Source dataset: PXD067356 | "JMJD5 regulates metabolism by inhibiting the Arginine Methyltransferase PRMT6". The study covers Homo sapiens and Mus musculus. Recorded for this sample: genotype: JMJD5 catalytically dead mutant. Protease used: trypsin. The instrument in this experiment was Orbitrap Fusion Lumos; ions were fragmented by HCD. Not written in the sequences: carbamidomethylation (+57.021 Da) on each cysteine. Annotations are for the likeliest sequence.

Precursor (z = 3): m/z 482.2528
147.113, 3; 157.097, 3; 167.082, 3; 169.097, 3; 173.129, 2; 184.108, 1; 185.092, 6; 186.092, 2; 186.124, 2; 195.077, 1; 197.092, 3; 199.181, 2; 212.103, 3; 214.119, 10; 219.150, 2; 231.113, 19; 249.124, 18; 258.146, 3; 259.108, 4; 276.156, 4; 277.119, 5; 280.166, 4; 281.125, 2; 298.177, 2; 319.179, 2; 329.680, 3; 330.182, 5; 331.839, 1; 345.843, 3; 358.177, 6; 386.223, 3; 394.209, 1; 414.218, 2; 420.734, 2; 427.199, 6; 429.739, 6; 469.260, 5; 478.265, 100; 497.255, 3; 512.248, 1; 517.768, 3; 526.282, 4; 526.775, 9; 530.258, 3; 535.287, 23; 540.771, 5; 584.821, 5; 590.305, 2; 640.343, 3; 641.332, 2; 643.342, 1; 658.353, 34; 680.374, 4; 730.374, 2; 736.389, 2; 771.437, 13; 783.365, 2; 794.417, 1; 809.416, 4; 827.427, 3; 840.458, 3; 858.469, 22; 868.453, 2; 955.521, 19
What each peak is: 147.113 y1 | 276.156 y2 | 658.353 y5 | 329.680 y5++ | 771.437 y6 | 386.223 y6++ | 858.469 y7 | 429.739 y7++ | 955.521 y8 | 478.265 y8++ | 535.287 y9++ | 584.821 y10++ | 277.119 b2 | 258.146 y2-H2O | 640.343 y5-H2O | 641.332 y5-NH3 | 840.458 y7-H2O | 420.734 y7-H2O++ | 469.260 y8-H2O++ | 526.282 y9-H2O++ | 526.775 y9-NH3++ | 259.108 b2-H2O | 358.177 b3-H2O | 249.124 a2 | 157.097 internal PS-CO | 167.082 internal PS-H2O | 184.108 internal NP-CO | 185.092 internal PS | 186.124 internal VN-CO | 212.103 internal NP | 214.119 internal VN | 280.166 internal PSL-H2O | 298.177 internal PSL | 512.248 internal PREE | 680.374 internal PSLPRE
Interpretation: EFVNPSLPREEK (99%)
Bonds covered: 8 of 11 | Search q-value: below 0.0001 | Protein match: Breast cancer type 1 susceptibility protein (BRCA1, P38398) | Position in protein: 720-731 | Taxon: Homo sapiens